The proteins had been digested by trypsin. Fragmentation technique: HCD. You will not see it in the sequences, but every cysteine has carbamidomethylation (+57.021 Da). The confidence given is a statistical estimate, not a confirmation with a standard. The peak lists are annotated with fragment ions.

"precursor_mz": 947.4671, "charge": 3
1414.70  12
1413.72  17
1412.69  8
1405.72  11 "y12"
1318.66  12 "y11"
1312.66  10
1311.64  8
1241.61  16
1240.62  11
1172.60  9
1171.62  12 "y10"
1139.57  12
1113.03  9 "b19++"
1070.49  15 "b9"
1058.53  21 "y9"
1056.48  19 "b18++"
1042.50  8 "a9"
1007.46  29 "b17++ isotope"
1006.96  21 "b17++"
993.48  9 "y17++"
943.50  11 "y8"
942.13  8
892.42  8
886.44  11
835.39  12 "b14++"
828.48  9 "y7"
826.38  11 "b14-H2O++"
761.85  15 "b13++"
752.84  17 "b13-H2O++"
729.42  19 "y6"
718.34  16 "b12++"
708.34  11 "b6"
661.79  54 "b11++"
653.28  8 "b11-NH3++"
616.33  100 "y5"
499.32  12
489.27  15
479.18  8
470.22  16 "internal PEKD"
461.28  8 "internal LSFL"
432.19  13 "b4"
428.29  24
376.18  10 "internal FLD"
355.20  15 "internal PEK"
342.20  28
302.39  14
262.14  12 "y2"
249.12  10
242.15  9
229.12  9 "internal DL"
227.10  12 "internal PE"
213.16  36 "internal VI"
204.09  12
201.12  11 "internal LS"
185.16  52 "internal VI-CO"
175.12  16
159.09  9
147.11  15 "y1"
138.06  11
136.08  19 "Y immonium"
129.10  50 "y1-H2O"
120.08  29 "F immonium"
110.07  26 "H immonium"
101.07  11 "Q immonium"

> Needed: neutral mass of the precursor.
By the relation M = (m/z − 1.00728) × 3, M is 2839.379 Da.

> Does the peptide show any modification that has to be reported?
No, there is none to report.

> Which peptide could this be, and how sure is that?
KGMDYLFSQHDLSFLDDVIPEKDK (confidence 99%)

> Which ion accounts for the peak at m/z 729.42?
m/z: 729.42 | Ion: y6 | Description: the last 6 residues (IPEKDK), charge 1+

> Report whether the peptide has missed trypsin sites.
The number of missed sites is 2: after K1 and K22.

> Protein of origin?
Electrogenic sodium bicarbonate cotransporter 1 (Slc4a4, O88343, Mus musculus), residues 988 to 1011 (shared; other genes: 2).

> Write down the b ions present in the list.
b4, b6, b9, b11, b12, b13, b14, b17, b18 and b19.